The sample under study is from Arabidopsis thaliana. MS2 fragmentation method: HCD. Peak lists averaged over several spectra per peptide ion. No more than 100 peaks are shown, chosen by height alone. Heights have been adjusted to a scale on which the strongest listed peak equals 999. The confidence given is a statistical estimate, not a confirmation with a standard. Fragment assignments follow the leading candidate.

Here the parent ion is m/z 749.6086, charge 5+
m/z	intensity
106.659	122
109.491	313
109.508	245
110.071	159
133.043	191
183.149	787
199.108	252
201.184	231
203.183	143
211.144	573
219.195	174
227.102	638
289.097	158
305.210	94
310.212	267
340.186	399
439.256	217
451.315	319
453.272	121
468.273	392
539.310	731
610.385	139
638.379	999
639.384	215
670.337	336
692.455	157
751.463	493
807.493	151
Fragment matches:
- immonium H, 110.071
- immonium C(cam), 133.043
- PI-CO internal, 183.149
- EP-CO internal, 199.108
- PI internal, 211.144
- EP internal, 227.102
- C(cam)Q internal, 289.097
- cleaved tag, 305.210
- LVP internal, 310.212
- PEI internal, 340.186
- PIVE internal, 439.256
- y_1, 451.315
- PEIL internal, 453.272
- b_1, 468.273
- b_2, 539.310
- a_3, 610.385
- b_3, 638.379
- b_3 iso1, 639.384
- y_3, 692.455
- b_4, 751.463
- y_4, 807.493
Match: (itraq8)-YAVIC(cam)QENGLVPIVEPEILVDGSHDIQK(itraq8), 0.90
Monoisotopic mass: 3743.0065 Da
Backbone bonds with an ion: 7 of 27